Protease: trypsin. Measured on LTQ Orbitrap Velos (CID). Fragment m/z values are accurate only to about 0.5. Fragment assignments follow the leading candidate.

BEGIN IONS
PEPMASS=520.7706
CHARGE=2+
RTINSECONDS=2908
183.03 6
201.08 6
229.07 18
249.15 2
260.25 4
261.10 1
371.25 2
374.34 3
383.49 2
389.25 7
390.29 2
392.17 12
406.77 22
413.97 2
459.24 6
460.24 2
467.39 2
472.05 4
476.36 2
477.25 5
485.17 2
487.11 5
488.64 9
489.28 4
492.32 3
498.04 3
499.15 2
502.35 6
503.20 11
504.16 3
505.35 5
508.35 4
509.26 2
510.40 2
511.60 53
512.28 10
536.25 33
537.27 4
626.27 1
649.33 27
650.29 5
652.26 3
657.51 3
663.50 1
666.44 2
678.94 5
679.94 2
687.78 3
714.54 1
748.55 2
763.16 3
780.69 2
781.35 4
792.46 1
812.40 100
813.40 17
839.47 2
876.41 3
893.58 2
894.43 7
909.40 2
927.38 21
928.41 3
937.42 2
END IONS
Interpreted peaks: 260.25 y(2) +LK | 389.25 y(3) +E | 536.25 y(4) +M[Oxidation] | 649.33 y(5) +I | 812.40 y(6) +Y | 406.77 y(6)^2+ | 927.38 y(7) +D | 229.07 b(2) +LD | 392.17 b(3) +Y | 505.35 b(4) +I | 652.26 b(5) +M[Oxidation] | 781.35 b(6) +E | 894.43 b(7) +L | 876.41 b(7)-H2O | 201.08 a(2) | 477.25 a(4) | 511.60 prec-H2O^2+ | 390.29 y(3) isotope | 537.27 y(4) isotope | 650.29 y(5) isotope | 813.40 y(6) isotope | 928.41 y(7) isotope
Best hit: LDYIM[Oxidation]ELK 0.99
Modified residues: oxidation on M5
Chemical formula: C47H77N9O15S
Calculated monoisotopic mass: 1039.5260 Da
Precursor mass error: +0.6 ppm
Explained intensity: 74%
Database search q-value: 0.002
Precursor neutral mass: 1039.527 Da
Order taken from the database: none